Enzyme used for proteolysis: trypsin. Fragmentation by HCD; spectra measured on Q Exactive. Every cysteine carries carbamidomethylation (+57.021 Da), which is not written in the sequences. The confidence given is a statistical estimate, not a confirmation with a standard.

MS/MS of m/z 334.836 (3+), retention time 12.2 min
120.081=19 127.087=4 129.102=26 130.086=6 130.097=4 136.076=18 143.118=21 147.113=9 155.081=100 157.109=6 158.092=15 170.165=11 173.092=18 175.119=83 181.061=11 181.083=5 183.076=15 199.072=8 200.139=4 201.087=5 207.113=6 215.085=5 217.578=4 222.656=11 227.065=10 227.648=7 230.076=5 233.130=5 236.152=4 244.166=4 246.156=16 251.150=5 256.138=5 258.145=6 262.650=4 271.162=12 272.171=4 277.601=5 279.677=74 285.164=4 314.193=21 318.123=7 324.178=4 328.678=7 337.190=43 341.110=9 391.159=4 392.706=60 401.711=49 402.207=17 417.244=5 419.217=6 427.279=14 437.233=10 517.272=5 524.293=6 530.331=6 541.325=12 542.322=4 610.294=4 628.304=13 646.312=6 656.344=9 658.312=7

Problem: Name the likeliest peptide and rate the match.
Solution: EAEDNLRR
Probability correct: 0.99

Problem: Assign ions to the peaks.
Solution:
  157.109 y1-H2O
  158.092 y1-NH3
  173.092 a2
  175.119 y1
  183.076 b2-H2O
  201.087 b2
  222.656 y3++
  230.076 internal DN
  271.162 y4-NH3++
  279.677 y4++
  314.193 y2-NH3
  328.678 y5-NH3++
  337.190 y5++
  392.706 y6-H2O++
  401.711 y6++
  427.279 y3-NH3
  437.233 y7++
  541.325 y4-NH3
  656.344 y5-NH3

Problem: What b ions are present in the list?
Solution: b2.

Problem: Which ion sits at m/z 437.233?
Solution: The ion y7++ gives the peak at m/z 437.233; it corresponds to the last 7 residues (AEDNLRR), charge 2+.

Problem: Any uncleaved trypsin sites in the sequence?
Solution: Cleavage did not occur after R7; the total is 1.